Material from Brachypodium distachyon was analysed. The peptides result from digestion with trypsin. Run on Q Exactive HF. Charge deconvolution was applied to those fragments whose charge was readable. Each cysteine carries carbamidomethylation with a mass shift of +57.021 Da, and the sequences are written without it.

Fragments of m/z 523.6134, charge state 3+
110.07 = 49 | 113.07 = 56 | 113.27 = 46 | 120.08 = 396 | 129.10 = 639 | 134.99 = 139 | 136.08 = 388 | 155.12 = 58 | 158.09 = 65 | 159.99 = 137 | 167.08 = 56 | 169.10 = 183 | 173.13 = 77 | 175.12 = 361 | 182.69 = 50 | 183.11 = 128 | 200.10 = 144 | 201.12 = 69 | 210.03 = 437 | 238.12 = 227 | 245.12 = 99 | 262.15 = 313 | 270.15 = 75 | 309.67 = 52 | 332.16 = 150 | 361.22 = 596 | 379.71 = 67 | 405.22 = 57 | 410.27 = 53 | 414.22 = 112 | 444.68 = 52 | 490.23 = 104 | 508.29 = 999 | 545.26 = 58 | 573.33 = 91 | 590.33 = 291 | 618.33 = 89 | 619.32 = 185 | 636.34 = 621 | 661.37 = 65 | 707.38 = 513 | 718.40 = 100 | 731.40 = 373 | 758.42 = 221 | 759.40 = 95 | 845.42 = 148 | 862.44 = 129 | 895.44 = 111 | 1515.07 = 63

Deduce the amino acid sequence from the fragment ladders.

The 3+ precursor ion, m/z 523.6134, has neutral mass 1567.818 Da.

With water plus a proton (19.018) as the starting point, the y ladder from the C-terminus reads:
y1 175.12: +156.10 = R
y2 262.15: +87.03 = S
y3 361.22: +99.07 = V
y4 508.29: +147.07 = F
y5 636.34: +128.05 = Q
y6 707.38: +71.04 = A
y8 895.44: +188.06 = a mass that would fit G + M, or S + T
MH+ - last y ion: 673.39 = an unassigned stretch

b series, read from the N-terminus, starting from a proton (1.007):
b? 410.27: +409.26 = an unassigned stretch
b? 573.33: +163.06 = Y
b? 731.40: +158.07 = a mass that would fit A + S, or G + T
b? 862.44: +131.04 = M

The complement of y 895.44 lies 101.06 from b 573.33: T
The complement of y 895.44 lies 57.01 from b 731.40: G

Result: <409.26>YTGMAQFVSR, incomplete where a mass is shown.

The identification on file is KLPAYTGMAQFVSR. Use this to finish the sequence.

KLPA accounts for the 409.26 gap (calc. 409.269).
Total: 1567.818 Da calculated, 1567.818 Da from the precursor.

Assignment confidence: very strong
Matched peaks:
120.08	F immonium
136.08	Y immonium
158.09	y1-NH3
169.10	internal PA
175.12	y1
200.10	internal AQ
245.12	y2-NH3
262.15	y2
309.67	y5-H2O^2+
332.16	internal PAY
361.22	y3
410.27	b4
490.23	y9-NH3^2+
508.29	y4
573.33	b5
618.33	y5-H2O
619.32	y5-NH3
636.34	y5
707.38	y6
731.40	b7
845.42	b8-NH3
862.44	b8
895.44	y8